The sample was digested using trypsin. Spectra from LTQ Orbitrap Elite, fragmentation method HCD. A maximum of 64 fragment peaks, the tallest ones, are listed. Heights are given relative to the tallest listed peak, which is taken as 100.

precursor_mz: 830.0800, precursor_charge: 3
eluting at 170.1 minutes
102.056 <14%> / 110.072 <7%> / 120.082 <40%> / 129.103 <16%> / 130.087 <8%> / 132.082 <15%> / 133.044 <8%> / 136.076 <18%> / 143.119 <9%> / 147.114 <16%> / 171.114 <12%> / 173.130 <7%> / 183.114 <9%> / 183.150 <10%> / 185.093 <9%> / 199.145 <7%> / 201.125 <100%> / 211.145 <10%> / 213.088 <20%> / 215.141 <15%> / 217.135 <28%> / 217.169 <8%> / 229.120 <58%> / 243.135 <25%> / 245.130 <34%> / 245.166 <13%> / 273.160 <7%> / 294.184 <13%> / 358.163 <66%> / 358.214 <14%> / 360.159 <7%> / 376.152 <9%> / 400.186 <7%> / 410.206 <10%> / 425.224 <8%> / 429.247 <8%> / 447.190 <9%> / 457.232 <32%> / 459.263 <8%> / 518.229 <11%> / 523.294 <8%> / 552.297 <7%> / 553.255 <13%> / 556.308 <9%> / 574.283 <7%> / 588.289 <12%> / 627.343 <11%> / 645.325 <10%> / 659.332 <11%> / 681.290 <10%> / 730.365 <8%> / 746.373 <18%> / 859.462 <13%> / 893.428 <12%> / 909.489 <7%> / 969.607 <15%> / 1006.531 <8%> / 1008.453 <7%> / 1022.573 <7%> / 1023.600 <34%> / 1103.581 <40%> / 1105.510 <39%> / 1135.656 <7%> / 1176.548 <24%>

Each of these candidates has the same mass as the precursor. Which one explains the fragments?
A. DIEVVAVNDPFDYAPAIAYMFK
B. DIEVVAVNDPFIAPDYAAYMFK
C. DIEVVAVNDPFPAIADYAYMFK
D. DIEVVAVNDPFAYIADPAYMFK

Best fit: B
Match counts for b and y ions: 11 for A, 16 for B, 12 for C and 11 for D.

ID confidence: very high, 99%
Interpreted peaks: 147.114: y1 | 294.184: y2 | 425.224: y3 | 588.289: y4 | 659.332: y5 | 730.365: y6 | 893.428: y7 | 1008.453: y8 | 1105.510: y9 | 553.255: y9(2+) | 1176.548: y10 | 645.325: y11(2+) | 229.120: b2 | 358.163: b3 | 457.232: b4 | 627.343: b6 | 129.103: y1-H2O | 130.087: y1-NH3 | 201.125: a2 | 143.119: VA-CO internal | 171.114: VA internal | 185.093: DP-CO internal | 199.145: VV internal | 213.088: DP internal | 215.141: IE-CO internal | 217.135: PF-CO internal | 243.135: IE internal | 245.130: PF internal | 358.214: PFI internal | 360.159: DPF internal | 376.152: PDY internal | 400.186: AVND internal | 447.190: APDY internal | 518.229: PDYAA internal | 681.290: PDYAAY internal | 102.056: imm(E) | 120.082: imm(F) | 136.076: imm(Y)